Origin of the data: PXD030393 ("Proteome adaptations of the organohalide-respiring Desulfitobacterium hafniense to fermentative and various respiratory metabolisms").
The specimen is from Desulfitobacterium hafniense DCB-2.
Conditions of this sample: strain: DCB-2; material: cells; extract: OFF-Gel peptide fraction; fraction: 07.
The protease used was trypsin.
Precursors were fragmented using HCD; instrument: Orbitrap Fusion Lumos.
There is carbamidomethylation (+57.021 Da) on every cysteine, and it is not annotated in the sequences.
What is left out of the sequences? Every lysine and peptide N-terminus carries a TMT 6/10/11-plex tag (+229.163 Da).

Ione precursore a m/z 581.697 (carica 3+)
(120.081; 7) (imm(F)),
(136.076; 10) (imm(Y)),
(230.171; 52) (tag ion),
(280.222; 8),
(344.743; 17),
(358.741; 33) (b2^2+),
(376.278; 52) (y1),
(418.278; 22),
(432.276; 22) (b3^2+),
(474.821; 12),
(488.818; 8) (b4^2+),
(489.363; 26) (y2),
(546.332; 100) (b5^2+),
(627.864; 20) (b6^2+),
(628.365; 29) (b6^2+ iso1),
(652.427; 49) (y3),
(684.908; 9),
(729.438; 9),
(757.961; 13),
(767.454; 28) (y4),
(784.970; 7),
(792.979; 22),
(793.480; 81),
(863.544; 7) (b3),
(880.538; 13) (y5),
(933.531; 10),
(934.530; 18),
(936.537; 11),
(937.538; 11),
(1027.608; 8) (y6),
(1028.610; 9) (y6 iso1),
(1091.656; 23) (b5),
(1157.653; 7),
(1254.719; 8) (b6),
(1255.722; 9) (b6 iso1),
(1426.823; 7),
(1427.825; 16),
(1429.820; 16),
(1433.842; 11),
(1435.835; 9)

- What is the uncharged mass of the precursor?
  1742.069 Da; that is (m/z − 1.00728) times 3.

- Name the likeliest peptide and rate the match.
  KEFLDYIK - 99%

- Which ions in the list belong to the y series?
  y1, y2, y3, y4, y5 and y6.

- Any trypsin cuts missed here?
  1; cleavage was missed after K1.

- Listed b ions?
  b2, b3, b4, b5 and b6.

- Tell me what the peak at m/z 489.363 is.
  The ion observed at m/z 489.363 is y2. It represents the last 2 residues (IK), charge 1+.